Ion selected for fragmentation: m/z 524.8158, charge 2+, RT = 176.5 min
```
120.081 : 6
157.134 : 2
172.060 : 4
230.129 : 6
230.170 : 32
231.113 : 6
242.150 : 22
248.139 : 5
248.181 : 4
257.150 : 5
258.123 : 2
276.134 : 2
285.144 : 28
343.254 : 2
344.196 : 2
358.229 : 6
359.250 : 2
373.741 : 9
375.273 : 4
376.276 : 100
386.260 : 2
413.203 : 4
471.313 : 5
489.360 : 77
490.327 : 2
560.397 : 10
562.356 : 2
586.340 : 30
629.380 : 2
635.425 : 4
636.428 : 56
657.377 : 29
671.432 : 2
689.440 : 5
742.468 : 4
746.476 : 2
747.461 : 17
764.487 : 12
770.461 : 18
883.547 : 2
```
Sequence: (+42.01)-ELAGFLK(+229.16)
Match probability: 65%
Not ruled out: (+42.01)-EALGFLK(+229.16) (10%); other (25%)
Annotated peaks for the first candidate: {"immonium F": 120.081, "b1": 172.060, "tag ion": 230.170, "internal-LAG": 242.150, "a2": 257.150, "internal-AGF": 276.134, "b2": 285.144, "y1-17": 359.250, "y1": 376.276, "b4": 413.203, "y2": 489.360, "y3": 636.428, "y5-17": 747.461, "y5": 764.487}

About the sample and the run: Organism: Homo sapiens. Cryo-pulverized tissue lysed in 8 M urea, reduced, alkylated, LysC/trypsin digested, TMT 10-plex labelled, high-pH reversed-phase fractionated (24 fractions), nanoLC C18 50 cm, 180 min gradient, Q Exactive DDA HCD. Conditions of this sample: material: lung tissue; clinical group: never-smoker lung adenocarcinoma without EGFR or ALK alteration; extract: tryptic peptides, high-pH reversed-phase fraction, global proteome; fraction: 18. Proteins were subjected to digestion with trypsin. Note that the data were acquired on Q Exactive with HCD fragmentation.